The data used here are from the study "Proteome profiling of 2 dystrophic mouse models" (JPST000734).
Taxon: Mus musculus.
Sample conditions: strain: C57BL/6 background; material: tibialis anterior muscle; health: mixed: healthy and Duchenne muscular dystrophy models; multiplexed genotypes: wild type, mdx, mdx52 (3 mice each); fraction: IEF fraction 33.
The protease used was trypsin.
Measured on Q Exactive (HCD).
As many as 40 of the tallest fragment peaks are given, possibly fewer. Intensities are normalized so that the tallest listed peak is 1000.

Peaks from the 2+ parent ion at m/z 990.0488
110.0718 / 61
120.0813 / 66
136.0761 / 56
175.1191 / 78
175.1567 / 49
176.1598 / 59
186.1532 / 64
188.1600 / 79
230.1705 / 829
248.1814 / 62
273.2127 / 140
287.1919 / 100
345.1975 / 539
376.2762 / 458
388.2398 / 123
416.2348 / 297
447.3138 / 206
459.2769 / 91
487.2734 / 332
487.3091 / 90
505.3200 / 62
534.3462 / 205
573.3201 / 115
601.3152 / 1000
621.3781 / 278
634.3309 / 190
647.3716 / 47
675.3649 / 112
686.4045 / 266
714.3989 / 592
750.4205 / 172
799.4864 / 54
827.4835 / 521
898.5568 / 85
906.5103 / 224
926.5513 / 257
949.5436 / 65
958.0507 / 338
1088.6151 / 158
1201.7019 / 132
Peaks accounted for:
- y1, 376.2762
- y2, 447.3138
- y3, 534.3462
- y4, 621.3781
- y5, 750.4205
- y7, 906.5103
- b1, 345.1975
- b2, 416.2348
- b3, 487.2734
- b4, 601.3152
- b5, 714.3989
- b6, 827.4835
- b7, 926.5513
- y9-64, 1088.6151
- y10-64, 1201.7019
- a2, 388.2398
- a3, 459.2769
- a4, 573.3201
- a5, 686.4045
- a6, 799.4864
- a7, 898.5568
- precursor-64(2+), 958.0507
- intact tag, 230.1705
Match: [TMT6plex]-DAANILVM[Oxidation]GVESSAK[TMT6plex], probability 99%
PTMs: a TMT 6/10/11-plex tag on the N-terminus, oxidation on M8 and a TMT 6/10/11-plex tag on K15 | Calculated monoisotopic mass: 1978.0811 Da | Matched intensity: 84% | Backbone bonds with an ion: 13 of 14 | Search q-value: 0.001 | Organism: Mus musculus | Observed mass: 1978.083 Da